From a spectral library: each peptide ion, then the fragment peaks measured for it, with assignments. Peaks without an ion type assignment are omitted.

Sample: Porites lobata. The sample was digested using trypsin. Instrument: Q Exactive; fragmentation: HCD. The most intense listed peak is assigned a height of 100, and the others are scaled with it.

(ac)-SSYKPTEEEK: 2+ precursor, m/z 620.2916
[102.06, 12.6] = a1+
[129.10, 100.0] = y1-H2O+
[130.05, 3.8] = b1+
[130.09, 15.0] = y1-NH3+
[136.08, 64.5] = Y immonium
[147.11, 34.1] = y1+
[199.07, 9.8] = b2-H2O+
[199.11, 3.3] = internal-PT
[217.08, 4.6] = b2+
[258.14, 16.8] = y2-H2O+
[259.09, 5.2] = internal-EE
[276.16, 18.2] = y2+
[292.17, 10.0] = internal-YK
[352.15, 5.5] = a3+
[362.13, 8.3] = b3-H2O+
[380.14, 4.5] = b3+
[387.19, 5.4] = y3-H2O+
[405.20, 4.8] = y3+
[430.72, 6.4] = y7++
[490.23, 3.3] = b4-H2O+
[534.24, 4.0] = y4+
[555.77, 7.6] = y9++
[586.24, 6.2] = internal-PTEEE
[611.29, 7.7] = prec-H2O++
[714.33, 9.0] = y6-H2O+
[732.34, 64.5] = y6+
[835.38, 4.5] = b7+
[860.44, 12.8] = y7+
[964.43, 3.6] = b8+
[1093.46, 4.1] = b9+
Match probability: 0.99

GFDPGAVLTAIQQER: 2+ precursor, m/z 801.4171
[120.08, 86.1] = F immonium
[175.12, 28.1] = y1+
[177.10, 21.8] = a2+
[205.10, 25.1] = b2+
[226.12, 49.0] = internal-PGA
[325.19, 49.4] = internal-PGAV
[438.27, 26.5] = internal-PGAVL
[545.24, 30.0] = b6+
[560.28, 21.4] = y4+
[641.86, 43.4] = y12++
[644.30, 29.5] = b7+
[673.36, 29.4] = y5+
[744.40, 44.0] = y6+
[845.45, 83.9] = y7+
[958.53, 100.0] = y8+
[1057.60, 52.7] = y9+
[1282.71, 19.2] = y12+
Match probability: 0.99